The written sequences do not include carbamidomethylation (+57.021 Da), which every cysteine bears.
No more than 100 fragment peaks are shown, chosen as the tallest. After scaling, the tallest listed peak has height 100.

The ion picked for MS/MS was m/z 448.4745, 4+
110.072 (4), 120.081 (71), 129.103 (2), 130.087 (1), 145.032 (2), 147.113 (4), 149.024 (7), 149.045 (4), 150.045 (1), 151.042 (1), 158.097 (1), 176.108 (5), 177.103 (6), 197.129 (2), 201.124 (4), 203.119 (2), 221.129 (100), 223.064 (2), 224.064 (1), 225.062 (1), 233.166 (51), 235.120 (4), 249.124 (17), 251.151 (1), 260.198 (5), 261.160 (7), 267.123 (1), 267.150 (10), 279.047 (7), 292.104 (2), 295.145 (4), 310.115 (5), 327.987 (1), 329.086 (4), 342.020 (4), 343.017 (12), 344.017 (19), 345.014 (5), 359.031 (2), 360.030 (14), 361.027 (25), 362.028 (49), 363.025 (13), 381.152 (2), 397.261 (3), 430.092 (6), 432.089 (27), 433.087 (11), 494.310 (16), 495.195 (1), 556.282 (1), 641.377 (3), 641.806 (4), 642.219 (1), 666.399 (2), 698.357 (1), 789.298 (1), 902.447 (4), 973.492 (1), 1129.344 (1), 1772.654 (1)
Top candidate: TFFIGDHANM[+15.9949]FPHLK
Confidence: near certain
Formula: C84H119N21O21S
Calculated mass: 1789.8610 Da
Precursor mass error: +4.4 ppm
Species: Homo sapiens
Neutral mass: 1789.869 Da
Residues the ladder does not order: T1-F2, G5-H7, N9-M10
Peaks accounted for:
147.11 y1
260.20 y2
397.26 y3
494.31 y4
641.38 y5
902.45 y7
973.49 y8
641.81 y11++
698.36 y12++
249.12 b2
129.10 y1-H2O
130.09 y1-NH3
221.13 a2
233.17 int FI-CO
235.12 int PH
251.15 int HL
261.16 int FI
267.15 int FF-CO
295.15 int FF
310.12 int GDH
381.15 int GDHA
110.07 immonium H
120.08 immonium F

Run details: Sample from Homo sapiens. Peptides were fragmented with HCD.